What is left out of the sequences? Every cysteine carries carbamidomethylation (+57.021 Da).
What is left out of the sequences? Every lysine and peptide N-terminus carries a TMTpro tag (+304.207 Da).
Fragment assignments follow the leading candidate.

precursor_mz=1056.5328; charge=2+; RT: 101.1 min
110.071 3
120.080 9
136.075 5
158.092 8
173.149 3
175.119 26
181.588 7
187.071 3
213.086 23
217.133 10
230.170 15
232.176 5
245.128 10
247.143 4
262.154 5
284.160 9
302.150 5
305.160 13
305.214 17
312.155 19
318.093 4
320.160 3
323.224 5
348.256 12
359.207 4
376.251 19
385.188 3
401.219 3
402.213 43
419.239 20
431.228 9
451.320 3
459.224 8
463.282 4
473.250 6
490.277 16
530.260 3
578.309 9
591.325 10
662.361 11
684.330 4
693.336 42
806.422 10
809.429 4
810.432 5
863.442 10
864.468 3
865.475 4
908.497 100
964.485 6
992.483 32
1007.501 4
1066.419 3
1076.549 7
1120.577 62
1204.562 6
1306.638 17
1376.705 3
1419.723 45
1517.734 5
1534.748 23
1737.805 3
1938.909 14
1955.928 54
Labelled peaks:
| m/z | ion |
|---|---|
| 175.12 | y(1) +R |
| 419.24 | y(3) +PF |
| 490.28 | y(4) +A |
| 591.33 | y(5) +T |
| 662.36 | y(6) +A |
| 809.43 | y(7) +F |
| 908.50 | y(8) +V |
| 1120.58 | y(10) +PD |
| 1306.64 | y(12) +GE |
| 1419.72 | y(13) +L |
| 1534.75 | y(14) +D |
| 376.25 | b(1) +A |
| 463.28 | b(2) +S |
| 578.31 | b(3) +D |
| 693.34 | b(4) +D |
| 806.42 | b(5) +L |
| 863.44 | b(6) +G |
| 992.48 | b(7) +E |
| 1204.56 | b(9) +PD |
| 158.09 | y(1)-NH3 |
| 305.16 | y(2)-NH3 |
| 402.21 | y(3)-NH3 |
| 473.25 | y(4)-NH3 |
| 1517.73 | y(14)-NH3 |
| 348.26 | a(1) |
| 964.49 | a(7) |
| 187.07 | internal GE |
| 213.09 | internal PD |
| 217.13 | internal PF-CO |
| 245.13 | internal PF |
| 247.14 | internal VF |
| 302.15 | internal FAT-H2O |
| 312.16 | internal PDV |
| 318.09 | internal SDD |
| 320.16 | internal FAT |
| 459.22 | internal PDVF |
| 530.26 | internal PDVFA |
| 120.08 | immonium F |
| 305.21 | whole tag |
Rank 1: ASDDLGEPDVFATAPFR
Chance of being right: 0.99
Modified residues: only the fixed ones
Monoisotopic mass: 2111.0496 Da
Explained intensity: 79%
Bonds covered: 14 of 16
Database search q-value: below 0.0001

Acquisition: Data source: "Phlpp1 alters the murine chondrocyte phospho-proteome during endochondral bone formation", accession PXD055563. Species sampled: Mus musculus. The sample: material: chondrocytes; extract: total protein (unenriched); fraction: 06. The digestion used trypsin. Data acquired on Orbitrap Fusion Lumos.